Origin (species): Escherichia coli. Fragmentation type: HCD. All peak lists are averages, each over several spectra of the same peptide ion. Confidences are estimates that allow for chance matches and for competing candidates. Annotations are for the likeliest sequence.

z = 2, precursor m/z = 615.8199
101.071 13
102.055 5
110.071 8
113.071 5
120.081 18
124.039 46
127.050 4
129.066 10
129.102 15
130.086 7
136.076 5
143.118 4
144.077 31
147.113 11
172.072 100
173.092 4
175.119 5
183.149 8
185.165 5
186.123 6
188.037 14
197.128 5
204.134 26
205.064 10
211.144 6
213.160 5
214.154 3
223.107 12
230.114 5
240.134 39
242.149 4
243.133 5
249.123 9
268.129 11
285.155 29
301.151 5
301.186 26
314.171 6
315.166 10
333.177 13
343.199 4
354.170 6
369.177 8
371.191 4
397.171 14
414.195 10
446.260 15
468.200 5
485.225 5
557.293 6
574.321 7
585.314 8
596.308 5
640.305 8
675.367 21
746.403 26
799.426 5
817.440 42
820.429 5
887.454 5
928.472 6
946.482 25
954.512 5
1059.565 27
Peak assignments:
m/z 101.07: immonium Q
m/z 102.06: immonium E
m/z 129.10: y1-H2O
m/z 130.09: y1-NH3
m/z 144.08: a1
m/z 147.11: y1
m/z 172.07: b1
m/z 173.09: internal-AT
m/z 186.12: y2-H2O
m/z 204.13: y2
m/z 214.15: internal-QL-CO
m/z 230.11: internal-TQ
m/z 242.15: internal-QL
m/z 243.13: internal-LE
m/z 268.13: b2-NH3
m/z 285.16: b2
m/z 301.15: internal-ATQ
m/z 314.17: internal-LEA
m/z 315.17: y3-H2O
m/z 333.18: y3
m/z 343.20: internal-TQL
m/z 371.19: internal-QLE
m/z 397.17: b3-NH3
m/z 414.20: b3
m/z 446.26: y4
m/z 557.29: y5-NH3
m/z 574.32: y5
m/z 675.37: y6
m/z 746.40: y7
m/z 799.43: y8-H2O
m/z 817.44: y8
m/z 928.47: y9-H2O
m/z 946.48: y9
m/z 1059.57: y10
Proposed sequence: (carb)-QLEAATQLEGK - 0.99
Formula: C51H87N15O20
Cleavages seen: 10 of 10
Protein match: Chaperone protein ClpB (clpB, P63284)
Residues: 512-522
Species: Escherichia coli
Residues the ladder does not order: none